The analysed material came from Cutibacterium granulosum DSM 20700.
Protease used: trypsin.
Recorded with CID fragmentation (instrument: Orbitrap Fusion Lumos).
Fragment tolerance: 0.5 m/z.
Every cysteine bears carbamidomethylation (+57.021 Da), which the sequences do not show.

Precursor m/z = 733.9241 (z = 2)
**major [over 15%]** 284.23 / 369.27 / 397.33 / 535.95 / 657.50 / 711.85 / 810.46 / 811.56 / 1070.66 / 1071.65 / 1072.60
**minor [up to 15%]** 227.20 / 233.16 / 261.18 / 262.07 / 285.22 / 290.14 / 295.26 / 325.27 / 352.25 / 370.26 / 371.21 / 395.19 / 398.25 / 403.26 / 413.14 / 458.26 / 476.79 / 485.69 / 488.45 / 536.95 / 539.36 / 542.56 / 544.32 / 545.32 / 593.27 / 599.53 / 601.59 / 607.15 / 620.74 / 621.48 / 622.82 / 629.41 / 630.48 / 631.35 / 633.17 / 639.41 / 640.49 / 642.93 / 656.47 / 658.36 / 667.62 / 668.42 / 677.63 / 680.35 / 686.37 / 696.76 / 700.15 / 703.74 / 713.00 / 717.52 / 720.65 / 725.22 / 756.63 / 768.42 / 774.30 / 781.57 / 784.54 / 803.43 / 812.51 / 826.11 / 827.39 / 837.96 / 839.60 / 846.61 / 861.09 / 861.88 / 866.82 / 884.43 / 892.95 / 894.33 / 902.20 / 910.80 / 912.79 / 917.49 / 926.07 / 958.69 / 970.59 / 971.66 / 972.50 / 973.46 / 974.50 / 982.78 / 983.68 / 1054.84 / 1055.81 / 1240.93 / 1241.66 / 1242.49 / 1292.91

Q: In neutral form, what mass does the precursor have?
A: 1465.834 Da, found by subtracting 1.00728 from the m/z and multiplying the difference by 2.

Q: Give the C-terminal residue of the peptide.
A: Arginine [R].

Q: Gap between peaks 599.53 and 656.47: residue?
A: Gap of 56.94 observed, consistent with residue mass 57.02 for glycine (G).

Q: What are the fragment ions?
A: {"290.14": "y2 +DR", "403.26": "y3 +I", "599.53": "y5 +PV", "656.47": "y6 +G", "810.46": "y8 +PG", "973.46": "y9 +Y", "1070.66": "y10 +P", "535.95": "y10^2+", "677.63": "y13^2+ +LGL", "227.20": "b2 +LL", "284.23": "b3 +G", "397.33": "b4 +L", "657.50": "b6 +PY", "369.27": "a4", "629.41": "a6", "658.36": "b6 13C", "974.50": "y9 13C"}

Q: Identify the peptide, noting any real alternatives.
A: {"LLGLPYPGGPVIDR": "very strong"}

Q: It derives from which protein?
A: tRNA N6-adenosine threonylcarbamoyltransferase (tsaD, A0A9X5LV26), residues 175 to 188 (other genes whose proteins hold it: 1).